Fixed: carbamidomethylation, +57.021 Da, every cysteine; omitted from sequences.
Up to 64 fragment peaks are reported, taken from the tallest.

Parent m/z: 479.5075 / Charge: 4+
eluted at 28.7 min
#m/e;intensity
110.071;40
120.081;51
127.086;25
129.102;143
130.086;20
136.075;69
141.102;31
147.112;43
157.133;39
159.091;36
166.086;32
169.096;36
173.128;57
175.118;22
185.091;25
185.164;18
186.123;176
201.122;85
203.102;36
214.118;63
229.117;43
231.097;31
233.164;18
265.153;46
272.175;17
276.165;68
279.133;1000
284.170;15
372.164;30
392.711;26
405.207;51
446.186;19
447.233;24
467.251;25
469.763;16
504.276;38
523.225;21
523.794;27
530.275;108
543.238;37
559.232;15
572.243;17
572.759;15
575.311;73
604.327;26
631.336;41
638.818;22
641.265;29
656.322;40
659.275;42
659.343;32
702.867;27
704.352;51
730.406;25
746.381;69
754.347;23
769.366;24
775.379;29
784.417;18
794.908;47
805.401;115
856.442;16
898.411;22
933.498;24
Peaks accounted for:
175.118,y1
186.123,a2
214.118,b2
276.165,y2
405.207,y3
446.186,int SKDD
467.251,y8++
504.276,y4
523.794,y9++
530.275,y14+++
543.238,int PSKDD
575.311,y5
638.818,y11++
656.322,int PSKDDI
702.867,y12++
704.352,y6
746.381,y13++
794.908,y14++
805.401,y7
933.498,y8
Assignment: NVIPSKDDIKTEAVETR
Confidence: 99%
Next best: none
Mods: none; Chemical formula: C81H139N23O30; Intensity explained: 31%; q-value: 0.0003; Protein match: Microtubule-associated protein futsch-like (LOC116298974, A0A6P8ICI1); Observed mass: 1914.001 Da; Stretches of unproven order: N1-V2

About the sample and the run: The sample derives from Actinia fragacea. enzyme=trypsin. Note that the data were acquired on Q Exactive HF with HCD fragmentation.